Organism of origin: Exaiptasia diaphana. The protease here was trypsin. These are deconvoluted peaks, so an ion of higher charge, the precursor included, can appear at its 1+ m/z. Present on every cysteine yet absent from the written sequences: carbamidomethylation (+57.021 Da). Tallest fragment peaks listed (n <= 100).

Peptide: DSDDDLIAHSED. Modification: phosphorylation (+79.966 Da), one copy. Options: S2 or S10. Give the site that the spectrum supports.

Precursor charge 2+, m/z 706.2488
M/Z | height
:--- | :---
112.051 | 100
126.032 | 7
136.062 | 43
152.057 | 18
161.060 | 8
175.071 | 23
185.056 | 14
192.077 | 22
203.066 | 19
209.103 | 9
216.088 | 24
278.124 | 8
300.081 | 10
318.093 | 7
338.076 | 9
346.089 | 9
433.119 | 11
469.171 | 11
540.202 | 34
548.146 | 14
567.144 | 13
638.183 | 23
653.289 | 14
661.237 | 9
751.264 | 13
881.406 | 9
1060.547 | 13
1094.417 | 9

The signal assigned to b2 at 203.066, b5 at 548.146 and y5 at 638.183 is compatible with S10 and not with S2. The modified residue is S10: DSDDDLIAHS(ph)ED.

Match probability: 99%
Labelled peaks: 175.071 is a2 | 185.056 is b2-H2O | 203.066 is b2 | 209.103 is internal AH | 300.081 is b3-H2O | 318.093 is b3 | 346.089 is internal DDD | 433.119 is b4 | 469.171 is y4-H3PO4 | 540.202 is y5-H3PO4 | 548.146 is b5 | 567.144 is y4 | 638.183 is y5 | 653.289 is y6-H3PO4 | 661.237 is b6 | 751.264 is y6 | 881.406 is y8-H3PO4